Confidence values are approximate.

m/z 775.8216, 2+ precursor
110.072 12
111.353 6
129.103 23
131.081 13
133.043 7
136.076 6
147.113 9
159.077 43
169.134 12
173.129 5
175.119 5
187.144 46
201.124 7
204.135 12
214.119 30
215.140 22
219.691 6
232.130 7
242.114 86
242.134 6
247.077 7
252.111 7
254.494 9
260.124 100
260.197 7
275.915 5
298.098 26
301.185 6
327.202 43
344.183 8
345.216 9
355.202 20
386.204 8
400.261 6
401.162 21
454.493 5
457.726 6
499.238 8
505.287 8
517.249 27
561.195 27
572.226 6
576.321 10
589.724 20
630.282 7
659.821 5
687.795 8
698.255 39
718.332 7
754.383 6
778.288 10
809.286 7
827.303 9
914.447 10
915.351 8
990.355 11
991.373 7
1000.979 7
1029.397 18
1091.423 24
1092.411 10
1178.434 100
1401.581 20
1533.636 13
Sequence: TGTISTYEHC[Carbamidomethyl]HNM, 0.99
Mods: carbamidomethylation on C10; Elemental formula: C63H95N19O23S2; Calculated monoisotopic mass: 1549.6290 Da; Precursor error: -0.2 ppm; Protein: Tr-type G domain-containing protein (NEMVEDRAFT_v1g162182, A7RSB9); Protein's organism: Nematostella vectensis; Observed mass: 1549.629 Da; Termini: one end was not made by the enzyme
Assignments: imm H (110.072), a2 (131.081), imm C(cam) (133.043), imm Y (136.076), b2 (159.077), int. IS-CO (173.129), int. TI-CO (187.144), int. IS (201.124), int. TI (215.140), a3 (232.130), b3-H2O (242.114), y2-NH3 (247.077), int. HN (252.111), b3 (260.124), int. HC[Carbamidomethyl] (298.098), b4-H2O (355.202), y3 (401.162), y4 (561.195), y9++ (589.724), y11-H2O++ (687.795), y5 (698.255), y6-H2O (809.286), y6 (827.303), y7 (990.355), y8 (1091.423), y9 (1178.434), b12 (1401.581)

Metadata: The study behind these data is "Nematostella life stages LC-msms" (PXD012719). Organism: Nematostella vectensis. The digestion used trypsin. Acquisition instrument: Q Exactive. The software merged each recognised isotope cluster into one peak at charge 1.